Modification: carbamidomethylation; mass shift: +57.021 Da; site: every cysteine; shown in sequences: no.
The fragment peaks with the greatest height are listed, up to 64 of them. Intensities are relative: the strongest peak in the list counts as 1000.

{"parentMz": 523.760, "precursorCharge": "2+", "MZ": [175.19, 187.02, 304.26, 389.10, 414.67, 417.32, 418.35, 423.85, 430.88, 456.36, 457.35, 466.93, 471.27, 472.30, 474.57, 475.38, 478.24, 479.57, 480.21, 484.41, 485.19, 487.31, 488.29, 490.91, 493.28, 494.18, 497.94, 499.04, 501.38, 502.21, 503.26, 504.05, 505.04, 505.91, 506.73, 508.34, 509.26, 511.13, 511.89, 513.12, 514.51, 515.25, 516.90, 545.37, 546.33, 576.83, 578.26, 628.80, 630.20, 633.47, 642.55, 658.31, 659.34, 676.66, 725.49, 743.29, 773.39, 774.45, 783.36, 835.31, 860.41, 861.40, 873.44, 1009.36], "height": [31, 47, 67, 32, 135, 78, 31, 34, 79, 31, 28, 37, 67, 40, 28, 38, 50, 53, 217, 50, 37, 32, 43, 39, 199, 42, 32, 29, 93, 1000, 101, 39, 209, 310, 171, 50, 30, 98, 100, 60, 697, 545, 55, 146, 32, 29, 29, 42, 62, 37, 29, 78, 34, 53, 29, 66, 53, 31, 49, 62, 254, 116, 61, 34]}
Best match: GESDIQLER (confidence 50%); alternatively GESDLQLER (confidence 50%)
These differ only by I and L, which have the same mass.
Assignments (top candidate): b5 (502.21), p-H2O^2 (514.51), y7 (860.41), y4 (545.37), y7 isotope (861.40), b5 isotope (503.26), y5 (658.31), y3 (417.32), y2 (304.26), b7 (743.29), b6 (630.20), y6 (773.39), b2 (187.02), y5 isotope (659.34), b4 (389.10), y4 isotope (546.33), y3 isotope (418.35), y1 (175.19), y6 isotope (774.45)

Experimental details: The sample is from Ceratopteris richardii. Experimental condition: run type: fraction series; material: frond extract; extract: native extract, size exclusion chromatography. Digestion: trypsin. Recorded on Orbitrap Fusion. Low-resolution MS/MS; allow 0.5 m/z on fragment masses.